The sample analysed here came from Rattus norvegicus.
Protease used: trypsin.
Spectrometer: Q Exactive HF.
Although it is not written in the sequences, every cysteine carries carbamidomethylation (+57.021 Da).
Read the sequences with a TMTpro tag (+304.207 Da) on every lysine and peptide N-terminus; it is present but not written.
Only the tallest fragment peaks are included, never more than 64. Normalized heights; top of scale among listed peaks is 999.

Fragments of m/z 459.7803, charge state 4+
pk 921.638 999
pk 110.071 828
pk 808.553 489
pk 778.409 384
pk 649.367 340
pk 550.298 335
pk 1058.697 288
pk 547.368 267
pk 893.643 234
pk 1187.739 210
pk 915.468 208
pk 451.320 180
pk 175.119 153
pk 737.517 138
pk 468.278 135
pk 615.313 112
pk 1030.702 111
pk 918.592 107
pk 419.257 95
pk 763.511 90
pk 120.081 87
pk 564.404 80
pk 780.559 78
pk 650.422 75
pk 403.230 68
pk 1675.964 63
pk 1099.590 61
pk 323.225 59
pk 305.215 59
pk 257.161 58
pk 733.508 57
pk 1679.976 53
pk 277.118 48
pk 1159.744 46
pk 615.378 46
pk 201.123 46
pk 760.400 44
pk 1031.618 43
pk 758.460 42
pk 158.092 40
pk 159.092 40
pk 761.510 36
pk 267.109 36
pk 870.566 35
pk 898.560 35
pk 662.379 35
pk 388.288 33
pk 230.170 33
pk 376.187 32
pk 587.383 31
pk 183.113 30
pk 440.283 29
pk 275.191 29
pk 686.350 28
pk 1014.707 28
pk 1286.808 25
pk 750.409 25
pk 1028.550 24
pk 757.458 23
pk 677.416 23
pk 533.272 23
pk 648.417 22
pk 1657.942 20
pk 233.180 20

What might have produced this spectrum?
KAIHEVFEVR (confidence 0.99)

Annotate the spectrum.
175.119 = y1, 403.230 = y3, 550.298 = y4, 649.367 = y5, 778.409 = y6, 915.468 = y7, 1028.550 = y8, 1099.590 = y9, 737.517 = b1, 808.553 = b2, 921.638 = b3, 1058.697 = b4, 1187.739 = b5, 1286.808 = b6, 158.092 = y1-NH3, 257.161 = y2-NH3, 533.272 = y4-NH3, 760.400 = y6-H2O, 780.559 = a2, 893.643 = a3, 1030.702 = a4, 1159.744 = a5, 267.109 = int. HE, 277.118 = int. FE, 376.187 = int. EVF, 110.071 = H immonium, 120.081 = F immonium, 305.215 = tag ion

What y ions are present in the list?
y1, y3, y4, y5, y6, y7, y8 and y9.

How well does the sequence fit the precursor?
Calc. m/z 459.7801, error +0.4 ppm.

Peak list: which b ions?
b1, b2, b3, b4, b5 and b6.